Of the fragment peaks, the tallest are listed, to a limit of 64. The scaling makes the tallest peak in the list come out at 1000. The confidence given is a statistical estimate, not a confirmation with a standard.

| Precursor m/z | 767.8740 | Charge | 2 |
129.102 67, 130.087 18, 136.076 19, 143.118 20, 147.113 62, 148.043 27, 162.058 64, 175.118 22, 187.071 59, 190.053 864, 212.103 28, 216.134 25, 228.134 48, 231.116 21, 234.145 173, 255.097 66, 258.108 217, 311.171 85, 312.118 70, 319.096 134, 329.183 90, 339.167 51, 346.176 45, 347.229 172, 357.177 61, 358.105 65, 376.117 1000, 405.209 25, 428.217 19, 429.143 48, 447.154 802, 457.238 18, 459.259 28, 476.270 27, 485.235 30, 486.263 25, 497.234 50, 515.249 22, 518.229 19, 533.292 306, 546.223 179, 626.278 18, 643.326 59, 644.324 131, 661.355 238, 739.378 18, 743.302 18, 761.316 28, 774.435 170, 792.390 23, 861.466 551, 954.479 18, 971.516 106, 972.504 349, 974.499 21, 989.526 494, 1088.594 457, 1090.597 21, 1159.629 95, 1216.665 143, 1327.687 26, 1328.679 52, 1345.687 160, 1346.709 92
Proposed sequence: [Acetyl]-M[Oxidation]EGAVQSIQGELSK
Chance of being right: 0.99
Calculated monoisotopic mass: 1533.7345 Da; Precursor mass error: -0.7 ppm; Intensity explained: 91%; Bond coverage: 13 of 13; Protein: Caveolae-associated protein 1 (CAVIN1, Q6NZI2); Organism: Homo sapiens; Stretches of unproven order: none
What each peak is:
147.11 y1
234.15 y2
347.23 y3
476.27 y4
533.29 y5
661.36 y6
774.44 y7
861.47 y8
989.53 y9
1088.59 y10
1159.63 y11
1345.69 y13
190.05 b1
319.10 b2
376.12 b3
447.15 b4
546.22 b5
761.32 b7
129.10 y1-H2O
130.09 y1-NH3
216.13 y2-H2O
644.32 y6-NH3
971.52 y9-H2O
972.50 y9-NH3
486.26 y9-H2O++
1327.69 y13-H2O
1328.68 y13-NH3
255.10 b2-CH4SO
312.12 b3-CH4SO
358.11 b3-H2O
429.14 b4-H2O
743.30 b7-H2O
162.06 a1
518.23 a5
187.07 internal EG
228.13 internal VQ
258.11 internal EGA
311.17 internal QSI-H2O
329.18 internal QSI
357.18 internal EGAV
428.22 internal IQGE
457.24 internal QSIQ

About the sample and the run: Species sampled: Homo sapiens. For these spectra the fragmentation method was HCD.